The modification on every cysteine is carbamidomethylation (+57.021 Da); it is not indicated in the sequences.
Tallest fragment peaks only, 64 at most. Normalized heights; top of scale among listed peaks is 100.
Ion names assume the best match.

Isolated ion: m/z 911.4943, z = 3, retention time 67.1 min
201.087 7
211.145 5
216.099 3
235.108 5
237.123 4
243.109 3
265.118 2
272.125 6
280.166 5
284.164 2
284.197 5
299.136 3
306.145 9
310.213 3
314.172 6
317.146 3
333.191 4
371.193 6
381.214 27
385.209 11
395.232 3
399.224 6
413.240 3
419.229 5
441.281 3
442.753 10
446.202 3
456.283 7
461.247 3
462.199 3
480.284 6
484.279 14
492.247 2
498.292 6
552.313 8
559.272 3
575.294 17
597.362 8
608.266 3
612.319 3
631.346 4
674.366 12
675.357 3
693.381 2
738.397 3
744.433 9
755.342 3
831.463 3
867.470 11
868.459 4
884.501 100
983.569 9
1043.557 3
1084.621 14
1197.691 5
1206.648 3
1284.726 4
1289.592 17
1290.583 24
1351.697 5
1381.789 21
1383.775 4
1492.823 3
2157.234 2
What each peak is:
333.191	y2 +WK
461.247	y3 +Q
575.294	y4 +N
674.366	y5 +V
884.501	y7 +PL
442.753	y7++
983.569	y8 +V
1084.621	y9 +T
1197.691	y10 +L
1284.726	y11 +S
1381.789	y12 +P
314.172	b3 +LAE
385.209	b4 +A
484.279	b5 +V
597.362	b6 +L
744.433	b7 +F
831.463	b8 +S
1351.697	b12
867.470	y7-NH3
1492.823	y13-NH3
456.283	a5
201.087	internal AE
211.145	internal PL
216.099	internal SQ
235.108	internal FS
237.123	internal TY-CO
243.109	internal NQ
265.118	internal TY
272.125	internal AEA
284.197	internal AVL
299.136	internal SQT-H2O
310.213	internal VPL
317.146	internal SQT
371.193	internal AEAV
399.224	internal PSLT
413.240	internal EAVL
498.292	internal PSLTV
552.313	internal PLVNQ
738.397	internal PLVNQW
Interpretation: LAEAVLFSQTYQPSLTVPLVNQWK
Assignment confidence: 99%
Competing matches: -
Modified residues: none
Precursor mass error: +0.9 ppm
Intensity explained: 71%
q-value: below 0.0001
Source protein: Coatomer subunit beta' (FUG_LOCUS18582, A0A4U9FE65)
Position in protein: 727-750
Neutral mass: 2731.461 Da
Residues the ladder does not order: L1-E3, Q9-Q12, P18-L19, W23-K24

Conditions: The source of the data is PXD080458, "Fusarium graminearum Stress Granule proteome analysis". The sample derives from Fusarium graminearum. Sample details: extract: stress granule-enriched fraction. The digesting enzyme was trypsin. Instrument: Q Exactive.